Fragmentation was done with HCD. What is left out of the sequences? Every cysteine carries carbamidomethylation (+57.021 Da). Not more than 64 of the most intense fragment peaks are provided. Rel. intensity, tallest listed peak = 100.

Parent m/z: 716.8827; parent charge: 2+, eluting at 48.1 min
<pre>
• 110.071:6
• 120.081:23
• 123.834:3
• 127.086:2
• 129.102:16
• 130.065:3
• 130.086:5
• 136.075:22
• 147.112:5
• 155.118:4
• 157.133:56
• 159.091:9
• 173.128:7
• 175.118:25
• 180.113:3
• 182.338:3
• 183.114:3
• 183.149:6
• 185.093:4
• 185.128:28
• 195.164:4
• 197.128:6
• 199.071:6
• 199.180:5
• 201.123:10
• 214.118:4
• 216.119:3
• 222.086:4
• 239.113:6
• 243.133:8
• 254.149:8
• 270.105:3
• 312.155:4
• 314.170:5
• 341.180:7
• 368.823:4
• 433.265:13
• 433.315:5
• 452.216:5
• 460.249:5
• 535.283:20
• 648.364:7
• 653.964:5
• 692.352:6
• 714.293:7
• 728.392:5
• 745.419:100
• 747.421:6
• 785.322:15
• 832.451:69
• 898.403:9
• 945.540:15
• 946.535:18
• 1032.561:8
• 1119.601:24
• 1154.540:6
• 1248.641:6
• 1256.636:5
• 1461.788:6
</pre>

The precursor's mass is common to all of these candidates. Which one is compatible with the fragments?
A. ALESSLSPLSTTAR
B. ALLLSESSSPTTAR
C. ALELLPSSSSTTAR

A, namely ALESSLSPLSTTAR.

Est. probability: 99%
What each peak is:
| m/z | ion |
|---|---|
| 157.133 | a2 |
| 173.128 | int(SL-CO) |
| 175.118 | y1 |
| 183.114 | int(SL-H2O) |
| 185.093 | int(SP) |
| 185.128 | b2 |
| 201.123 | int(SL) |
| 243.133 | int(LE) |
| 314.170 | b3 |
| 535.283 | y5 |
| 648.364 | y6 |
| 728.392 | y7-NH3 |
| 745.419 | y7 |
| 832.451 | y8 |
| 945.540 | y9 |
| 1032.561 | y10 |
| 1119.601 | y11 |
| 1248.641 | y12 |